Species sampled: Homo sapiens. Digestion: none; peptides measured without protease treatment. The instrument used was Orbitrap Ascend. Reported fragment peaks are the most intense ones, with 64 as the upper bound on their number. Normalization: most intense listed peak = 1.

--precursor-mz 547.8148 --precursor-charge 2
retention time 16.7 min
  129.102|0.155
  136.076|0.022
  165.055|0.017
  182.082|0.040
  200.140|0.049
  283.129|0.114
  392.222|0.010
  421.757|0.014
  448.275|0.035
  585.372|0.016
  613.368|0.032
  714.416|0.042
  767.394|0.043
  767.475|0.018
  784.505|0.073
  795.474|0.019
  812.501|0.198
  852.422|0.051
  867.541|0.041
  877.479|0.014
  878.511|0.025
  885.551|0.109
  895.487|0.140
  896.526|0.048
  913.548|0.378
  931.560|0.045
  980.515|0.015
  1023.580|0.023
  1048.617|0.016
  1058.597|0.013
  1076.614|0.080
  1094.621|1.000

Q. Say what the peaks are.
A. 182.082 (y1); 283.129 (y2); 767.394 (y6); 895.487 (y7); 1023.580 (y8); 200.140 (b2); 585.372 (b5); 812.501 (b7); 913.548 (b8); 877.479 (y7-H2O); 795.474 (b7-NH3); 896.526 (b8-NH3); 448.275 (b8-H2O++); 784.505 (a7); 885.551 (a8); 1094.621 (precursor); 136.076 (immonium Y)

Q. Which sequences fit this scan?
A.
1. AKKKENITY 0.99

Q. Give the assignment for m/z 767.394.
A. m/z 767.394 = y6; the last 6 residues (KENITY), charge 1+.

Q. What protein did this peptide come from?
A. LINE-1 type transposase domain-containing protein 1 (L1TD1, Q5T7N2), residues 16 to 24.